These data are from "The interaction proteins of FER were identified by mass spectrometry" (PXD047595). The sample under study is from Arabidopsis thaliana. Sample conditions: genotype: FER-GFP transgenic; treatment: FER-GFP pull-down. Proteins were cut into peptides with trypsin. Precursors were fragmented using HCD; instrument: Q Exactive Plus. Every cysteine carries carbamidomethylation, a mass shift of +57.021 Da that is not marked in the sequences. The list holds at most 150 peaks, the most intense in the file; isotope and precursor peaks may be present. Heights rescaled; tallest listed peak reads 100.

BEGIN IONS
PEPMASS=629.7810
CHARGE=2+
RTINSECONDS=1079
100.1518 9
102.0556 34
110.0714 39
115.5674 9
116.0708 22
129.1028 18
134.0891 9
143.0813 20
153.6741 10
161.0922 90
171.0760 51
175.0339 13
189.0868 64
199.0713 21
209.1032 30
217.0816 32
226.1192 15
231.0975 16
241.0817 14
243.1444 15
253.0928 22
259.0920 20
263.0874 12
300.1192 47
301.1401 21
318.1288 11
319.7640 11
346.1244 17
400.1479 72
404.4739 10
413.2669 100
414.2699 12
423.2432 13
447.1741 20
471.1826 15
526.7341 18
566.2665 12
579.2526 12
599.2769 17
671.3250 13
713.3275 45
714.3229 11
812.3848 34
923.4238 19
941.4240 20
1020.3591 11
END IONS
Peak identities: {"263.0874": "y2 +DE", "400.1479": "y3 +H", "471.1826": "y4 +A", "599.2769": "y5 +K", "713.3275": "y6 +N", "812.3848": "y7 +V", "941.4240": "y8 +E", "579.2526": "y10++ +SE", "189.0868": "b2 +TS", "318.1288": "b3 +E", "447.1741": "b4 +E", "923.4238": "y8-H2O", "526.7341": "y9-H2O++", "171.0760": "b2-H2O", "300.1192": "b3-H2O", "161.0922": "a2", "199.0713": "internal SE-H2O", "209.1032": "internal AH", "217.0816": "internal SE", "231.0975": "internal EE-CO", "241.0817": "internal EE-H2O", "243.1444": "internal NK", "253.0928": "internal HD", "259.0920": "internal EE", "346.1244": "internal SEE", "102.0556": "imm(E)", "110.0714": "imm(H)"}
Peptide candidates: {"TSEEVNKAHDE": "99%"}
PTMs: none
Formula: C50H79N15O23
Calculated monoisotopic mass: 1257.5473 Da
Precursor error: +0.1 ppm
Intensity explained: 71%
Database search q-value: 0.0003
Organism: Arabidopsis thaliana